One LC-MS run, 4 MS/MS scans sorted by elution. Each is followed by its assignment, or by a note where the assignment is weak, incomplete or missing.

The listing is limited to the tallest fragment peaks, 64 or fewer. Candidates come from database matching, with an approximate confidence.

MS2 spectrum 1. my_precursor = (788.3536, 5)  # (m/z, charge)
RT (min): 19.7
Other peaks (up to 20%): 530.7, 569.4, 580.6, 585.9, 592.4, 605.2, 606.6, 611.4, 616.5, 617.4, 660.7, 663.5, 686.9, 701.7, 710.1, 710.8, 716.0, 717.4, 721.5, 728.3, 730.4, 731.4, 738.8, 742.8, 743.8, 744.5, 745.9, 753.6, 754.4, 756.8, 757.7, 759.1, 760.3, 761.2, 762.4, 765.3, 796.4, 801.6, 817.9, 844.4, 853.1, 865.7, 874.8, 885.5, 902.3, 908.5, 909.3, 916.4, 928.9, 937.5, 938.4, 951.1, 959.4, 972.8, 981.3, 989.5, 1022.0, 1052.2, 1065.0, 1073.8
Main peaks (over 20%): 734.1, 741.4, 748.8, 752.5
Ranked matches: no confident match
Neutral mass: 3936.732 Da

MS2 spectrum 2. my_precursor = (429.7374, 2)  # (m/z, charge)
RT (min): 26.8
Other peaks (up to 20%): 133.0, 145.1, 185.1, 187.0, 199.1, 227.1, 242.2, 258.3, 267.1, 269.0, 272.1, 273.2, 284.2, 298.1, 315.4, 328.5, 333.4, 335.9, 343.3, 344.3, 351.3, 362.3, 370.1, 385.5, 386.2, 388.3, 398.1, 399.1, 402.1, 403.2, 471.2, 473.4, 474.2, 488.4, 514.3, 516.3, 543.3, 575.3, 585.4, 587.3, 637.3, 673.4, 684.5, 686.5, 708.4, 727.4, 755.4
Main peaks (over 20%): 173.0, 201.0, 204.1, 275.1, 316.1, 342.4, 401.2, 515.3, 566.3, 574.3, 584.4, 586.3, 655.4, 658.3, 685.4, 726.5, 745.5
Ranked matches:
1. (fo)-GVSAQQKL (20%)
2. GVS(fo)AQQKL (15%)
3. AEAAVELR (5%)
Neutral mass: 857.460 Da
Annotation (first sequence): b2+ (185.1) | y2-H2O+ (242.2) | b3+ (272.1) | y3+ (388.3) | b5+ (471.2) | y7-H2O+ (755.4)

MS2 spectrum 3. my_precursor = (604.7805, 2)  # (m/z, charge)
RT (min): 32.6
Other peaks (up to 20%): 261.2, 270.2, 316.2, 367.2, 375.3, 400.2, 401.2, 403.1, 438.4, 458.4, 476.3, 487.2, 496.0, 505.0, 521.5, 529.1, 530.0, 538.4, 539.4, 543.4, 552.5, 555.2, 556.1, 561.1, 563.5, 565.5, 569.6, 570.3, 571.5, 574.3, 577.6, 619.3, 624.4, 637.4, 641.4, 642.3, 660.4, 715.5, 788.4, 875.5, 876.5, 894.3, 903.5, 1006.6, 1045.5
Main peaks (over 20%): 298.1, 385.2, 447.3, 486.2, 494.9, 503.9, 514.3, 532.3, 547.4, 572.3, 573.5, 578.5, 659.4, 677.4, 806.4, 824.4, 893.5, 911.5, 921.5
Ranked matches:
1. DSLSFSNT(-h2o)NNK (70%)
2. DSLSFS(-h2o)NTNNK (10%)
Neutral mass: 1207.546 Da
Annotation (first sequence): y2+ (261.2) | b3-H2O+ (298.1) | b3+ (316.2) | y3+ (375.3) | b4-H2O+ (385.2) | b4+ (403.1) | y8++ (447.3) | y4+ (458.4) | y9-H2O++ (494.9) | y9++ (503.9) | b5-H2O+ (532.3) | y10++ (547.4) | y5+ (572.3) | y5+ isotope (573.5) | b6-H2O+ (619.3) | b6+ (637.4) | y6-H2O+ (641.4) | y6-NH3+ (642.3) | y6+ (659.4) | y6+ isotope (660.4) | y7-H2O+ (788.4) | y7+ (806.4) | y8+ (893.5) | y8+ isotope (894.3) | y9+ (1006.6) | b10-NH3+ (1045.5)

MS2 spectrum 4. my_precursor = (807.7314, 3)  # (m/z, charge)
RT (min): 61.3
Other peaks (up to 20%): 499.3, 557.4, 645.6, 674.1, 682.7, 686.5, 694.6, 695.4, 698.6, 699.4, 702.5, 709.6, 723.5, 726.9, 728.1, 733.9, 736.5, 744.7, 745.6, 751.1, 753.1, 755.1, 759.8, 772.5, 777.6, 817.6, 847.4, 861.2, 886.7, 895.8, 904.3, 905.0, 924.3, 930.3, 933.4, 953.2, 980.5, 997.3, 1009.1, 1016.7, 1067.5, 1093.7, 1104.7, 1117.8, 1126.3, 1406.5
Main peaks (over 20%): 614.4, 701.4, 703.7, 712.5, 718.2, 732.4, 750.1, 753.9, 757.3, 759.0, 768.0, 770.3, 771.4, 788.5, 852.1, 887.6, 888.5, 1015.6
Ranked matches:
1. VASFC(cam)D(-h2o)HMFNSKQVSSGGVLLR (30%)
Neutral mass: 2420.172 Da
Annotation: y5+ (557.4) | y6+ (614.4) | y7+ (701.4) | y7+ isotope (702.5) | b13-H2O++ (759.0) | b13++ (768.0) | y8+ (788.5) | b14++ (817.6) | b15-H2O++ (852.1) | b15++ (861.2) | y9+ (887.6) | y9+ isotope (888.5) | b16++ (904.3) | y18++ (1009.1) | y10+ (1015.6) | y10+ isotope (1016.7) | b20++ (1067.5) | y20++ (1126.3) | b12+ (1406.5)

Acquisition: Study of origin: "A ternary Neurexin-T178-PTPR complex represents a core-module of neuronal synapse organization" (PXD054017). Species listed for the study: Mus musculus and Rattus norvegicus. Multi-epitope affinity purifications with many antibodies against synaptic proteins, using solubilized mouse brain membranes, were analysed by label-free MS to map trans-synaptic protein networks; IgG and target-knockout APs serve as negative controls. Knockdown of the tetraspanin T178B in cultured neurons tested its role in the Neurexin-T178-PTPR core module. Recorded for this sample: material: brain membrane fraction; treatment: control IgG affinity purification; method: Orbitrap Elite, CID top10. Digestion was done with trypsin. Fragmented by CID. Low-resolution MS/MS; allow 0.5 m/z on fragment masses.